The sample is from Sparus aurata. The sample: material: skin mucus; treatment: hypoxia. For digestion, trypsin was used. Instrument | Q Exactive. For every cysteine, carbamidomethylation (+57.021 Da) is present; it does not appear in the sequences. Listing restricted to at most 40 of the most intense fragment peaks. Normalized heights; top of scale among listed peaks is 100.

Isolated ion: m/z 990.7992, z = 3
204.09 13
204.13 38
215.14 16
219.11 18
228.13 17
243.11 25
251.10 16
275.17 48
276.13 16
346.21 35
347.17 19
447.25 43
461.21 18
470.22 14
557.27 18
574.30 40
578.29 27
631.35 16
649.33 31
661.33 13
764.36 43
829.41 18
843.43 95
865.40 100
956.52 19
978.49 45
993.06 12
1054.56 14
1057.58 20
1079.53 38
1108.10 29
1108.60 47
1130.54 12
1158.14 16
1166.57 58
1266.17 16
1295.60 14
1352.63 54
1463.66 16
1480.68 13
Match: AFQNLSSVFTSSGYQGESTLTDAMTAAGK selected as M+1 - probable
PTMs: none; Calculated mass: 2968.3760 Da; Backbone bonds with an ion: 19 of 28; Measured neutral mass: 2969.376 Da (M+1 peak)
Fragment matches:
mz,ion
204.13,y2
215.14,int(TL)
219.11,b2
228.13,int(NL)
243.11,int(QN)
275.17,y3
276.13,int(FQ)
346.21,y4
347.17,b3
447.25,y5
461.21,b4
557.27,b5-NH3
574.30,b5
578.29,y6
649.33,y7
661.33,b6
764.36,y8
829.41,b8-H2O
865.40,y9
978.49,y10
1079.53,y11
1166.57,y12
1295.60,y13
1352.63,y14
1463.66,y15-NH3
1480.68,y15